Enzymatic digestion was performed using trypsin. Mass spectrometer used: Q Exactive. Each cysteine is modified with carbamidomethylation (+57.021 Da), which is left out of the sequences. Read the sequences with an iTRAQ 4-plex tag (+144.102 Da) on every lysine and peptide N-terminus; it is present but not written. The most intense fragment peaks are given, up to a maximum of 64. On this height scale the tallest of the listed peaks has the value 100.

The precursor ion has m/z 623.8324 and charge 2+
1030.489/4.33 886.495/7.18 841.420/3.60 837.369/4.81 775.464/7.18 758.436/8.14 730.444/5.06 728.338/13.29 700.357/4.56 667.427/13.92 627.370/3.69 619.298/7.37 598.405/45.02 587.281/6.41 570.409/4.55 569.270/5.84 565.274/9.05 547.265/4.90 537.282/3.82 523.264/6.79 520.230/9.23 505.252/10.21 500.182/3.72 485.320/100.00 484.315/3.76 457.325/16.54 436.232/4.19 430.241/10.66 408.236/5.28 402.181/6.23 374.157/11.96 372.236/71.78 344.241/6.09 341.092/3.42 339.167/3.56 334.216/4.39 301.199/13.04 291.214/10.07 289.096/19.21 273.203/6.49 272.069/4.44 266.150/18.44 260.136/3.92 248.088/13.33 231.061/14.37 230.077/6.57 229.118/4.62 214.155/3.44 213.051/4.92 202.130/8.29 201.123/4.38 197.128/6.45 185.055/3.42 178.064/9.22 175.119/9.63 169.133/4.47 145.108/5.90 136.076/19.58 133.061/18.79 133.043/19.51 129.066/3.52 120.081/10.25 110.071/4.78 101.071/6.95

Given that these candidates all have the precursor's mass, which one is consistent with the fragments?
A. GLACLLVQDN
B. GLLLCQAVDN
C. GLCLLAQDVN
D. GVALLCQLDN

D.

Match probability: 0.99
Fragment annotation:
133.06 y1+
248.09 y2+
202.13 b1+
301.20 b2+
372.24 b3+
485.32 b4+
598.41 b5+
758.44 b6+
886.50 b7+
230.08 y2-H2O+
231.06 y2-NH3+
273.20 a2+
344.24 a3+
457.33 a4+
570.41 a5+
730.44 a6+
201.12 internal LD-CO
229.12 internal LD
289.10 internal CQ
402.18 internal LCQ
101.07 imm. Q
133.04 imm. C(cam)
145.11 cleaved tag